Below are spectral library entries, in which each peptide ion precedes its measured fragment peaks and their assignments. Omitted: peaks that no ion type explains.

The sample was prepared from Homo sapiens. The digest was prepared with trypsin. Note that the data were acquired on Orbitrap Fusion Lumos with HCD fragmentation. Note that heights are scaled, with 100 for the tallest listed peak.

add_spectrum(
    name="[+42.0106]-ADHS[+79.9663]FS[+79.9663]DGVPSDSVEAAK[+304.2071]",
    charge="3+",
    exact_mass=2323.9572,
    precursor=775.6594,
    mz_values=[185.091, 229.118, 261.681, 282.108, 300.118, 305.214, 366.140, 387.150, 435.161, 451.319, 486.218, 522.357, 533.138, 582.229, 593.393, 604.328, 615.261, 680.206, 704.425, 722.436, 749.227, 821.503, 864.253, 908.535, 921.275, 962.229, 1019.252, 1020.344, 1090.324, 1118.320],
    intensity_values=[10, 6, 6, 15, 29, 12, 12, 33, 8, 100, 7, 89, 6, 14, 72, 10, 18, 6, 13, 72, 8, 9, 13, 6, 24, 8, 15, 66, 31, 43],
    annotation=["PS internal", "VE internal", "y2++", "PSD-H2O internal", "PSD internal", "tag ion", "b3", "PSDS internal", "b4-H3PO4", "y1", "PSDSV internal", "y2", "b4", "b5-H3PO4", "y3", "y9++", "PSDSVE internal", "b5", "y4-H2O", "y4", "b6-H3PO4", "y5", "b7-H3PO4", "y6", "b8-H3PO4", "b7", "b8", "b9-H3PO4", "a9", "b9"]
)
Confidence in the match: 99%

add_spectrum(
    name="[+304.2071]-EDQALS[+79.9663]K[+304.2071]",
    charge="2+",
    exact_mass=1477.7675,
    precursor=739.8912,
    mz_values=[305.213, 434.256, 451.319, 520.340, 549.283, 633.424, 677.341, 690.900, 704.461, 720.384, 748.377, 832.518, 861.461, 947.545],
    intensity_values=[3, 3, 4, 3, 7, 4, 4, 100, 3, 1, 6, 4, 5, 3],
    annotation=["tag ion", "b1", "y1", "y2-H3PO4", "b2", "y3-H3PO4", "b3", "parent-H3PO4++", "y4-H3PO4", "a4", "b4", "y5-H3PO4", "b5", "y6-H3PO4"]
)
Confidence in the match: 99%

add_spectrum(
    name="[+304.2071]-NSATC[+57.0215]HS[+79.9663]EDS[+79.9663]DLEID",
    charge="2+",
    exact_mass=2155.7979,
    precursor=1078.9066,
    mz_values=[110.071, 419.257, 506.289, 522.745, 571.734, 577.326, 587.267, 644.780, 678.373, 684.764, 693.768, 728.280, 785.792, 810.408, 820.393, 834.780, 838.403, 842.334, 891.323, 906.855, 947.467, 955.844, 963.398, 975.462, 1029.918, 1044.483, 1173.525, 1288.553],
    intensity_values=[5, 10, 7, 16, 7, 16, 21, 24, 21, 6, 31, 15, 100, 7, 6, 17, 34, 35, 6, 58, 11, 9, 9, 27, 11, 12, 8, 6],
    annotation=["imm H", "b1", "b2", "b7-H3PO4++", "b7++", "b3", "b8-H3PO4++", "b9-H3PO4++", "b4", "b9-H2O++", "b9++", "b10-H3PO4++", "b11-H3PO4++", "a5", "b5-H2O", "b11++", "b5", "b12-H3PO4++", "b12++", "b13-H3PO4++", "a6", "b13++", "b14-H3PO4++", "b6", "parent-H3PO4++", "b7-H3PO4", "b8-H3PO4", "b9-H3PO4"]
)
Confidence in the match: 99%